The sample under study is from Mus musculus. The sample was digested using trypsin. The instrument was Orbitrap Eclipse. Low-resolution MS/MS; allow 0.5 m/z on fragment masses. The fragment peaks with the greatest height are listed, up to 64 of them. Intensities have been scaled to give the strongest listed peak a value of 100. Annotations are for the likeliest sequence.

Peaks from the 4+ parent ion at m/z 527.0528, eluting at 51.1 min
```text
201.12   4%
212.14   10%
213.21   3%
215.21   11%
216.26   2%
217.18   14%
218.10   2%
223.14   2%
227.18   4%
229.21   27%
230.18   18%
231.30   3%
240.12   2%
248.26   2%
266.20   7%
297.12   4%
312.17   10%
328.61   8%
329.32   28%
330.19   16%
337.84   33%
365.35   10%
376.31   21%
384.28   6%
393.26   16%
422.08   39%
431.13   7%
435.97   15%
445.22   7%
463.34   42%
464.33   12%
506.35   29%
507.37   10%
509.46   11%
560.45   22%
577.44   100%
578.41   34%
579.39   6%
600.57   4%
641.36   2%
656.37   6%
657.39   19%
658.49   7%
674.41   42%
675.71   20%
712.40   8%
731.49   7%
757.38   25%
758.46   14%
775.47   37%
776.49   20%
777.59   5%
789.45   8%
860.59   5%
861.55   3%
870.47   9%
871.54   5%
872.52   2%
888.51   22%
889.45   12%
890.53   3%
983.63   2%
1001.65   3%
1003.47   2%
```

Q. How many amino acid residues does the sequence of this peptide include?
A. Its length is 15 residues.

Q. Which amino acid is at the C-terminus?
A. Residue: lysine (K).

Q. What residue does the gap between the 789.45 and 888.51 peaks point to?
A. For a gap of 99.06, the match is valine (V), with residue mass 99.07.

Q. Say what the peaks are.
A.
* 337.84 = y(4)++ or b(4)++
* 365.35 = a(1)
* 376.31 = y(1)
* 393.26 = b(1)
* 463.34 = y(2)
* 464.33 = y(2) 13C
* 506.35 = b(2)
* 507.37 = b(2) 13C
* 577.44 = y(3) or b(3)
* 674.41 = y(4) or b(4)
* 757.38 = b(5)-H2O
* 758.46 = b(5)-H2O 13C
* 775.47 = b(5)
* 776.49 = b(5) 13C
* 789.45 = y(5)
* 860.59 = a(6)
* 870.47 = y(6)-H2O or b(6)-H2O
* 888.51 = y(6)
* 889.45 = y(6) 13C
* 983.63 = b(7)-H2O
* 1001.65 = b(7)
* 1003.47 = y(7)

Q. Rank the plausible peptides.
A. (tmt)-YLAPTILTDVDPNSK(tmt)
Assignment confidence: 99%